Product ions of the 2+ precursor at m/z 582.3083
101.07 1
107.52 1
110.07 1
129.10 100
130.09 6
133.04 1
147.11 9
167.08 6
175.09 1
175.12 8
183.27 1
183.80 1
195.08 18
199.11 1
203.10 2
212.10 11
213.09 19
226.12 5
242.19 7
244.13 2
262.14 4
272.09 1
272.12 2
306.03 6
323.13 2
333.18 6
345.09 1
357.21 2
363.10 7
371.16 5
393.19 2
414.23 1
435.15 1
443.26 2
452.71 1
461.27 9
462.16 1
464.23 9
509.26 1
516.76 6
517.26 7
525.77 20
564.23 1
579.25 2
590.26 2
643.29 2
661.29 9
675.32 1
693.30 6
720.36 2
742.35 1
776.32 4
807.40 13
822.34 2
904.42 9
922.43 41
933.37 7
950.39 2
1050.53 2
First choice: IKDSC(+57.02)VKADK (prob. 99%)
Backbone bonds with an ion: 8 of 9
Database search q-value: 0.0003
Protein: Sorting nexin-5 (SNX5, Q9Y5X3)
Protein positions: 223-232
Protein's organism: Homo sapiens
Assignments: y1-H2O (129.10) | y1-NH3 (130.09) | imm(C(cam)) (133.04) | y1 (147.11) | b2 (242.19) | y2-H2O (244.13) | y2 (262.14) | y3 (333.18) | internal DSC(+57.02)-H2O (345.09) | b3 (357.21) | internal DSC(+57.02) (363.10) | internal VKAD (414.23) | y4-H2O (443.26) | y8-H2O²⁺ (452.71) | y4 (461.27) | b9²⁺ (509.26) | y9-H2O²⁺ (516.76) | y9-NH3²⁺ (517.26) | y9²⁺ (525.77) | y6 (720.36) | y7 (807.40) | y8-H2O (904.42) | y8 (922.43) | y9 (1050.53)

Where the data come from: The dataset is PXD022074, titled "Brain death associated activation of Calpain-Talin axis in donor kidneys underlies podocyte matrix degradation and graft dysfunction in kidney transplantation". The sample was obtained from Homo sapiens. Proteins were cut into peptides with trypsin. Instrument used: Q Exactive HF.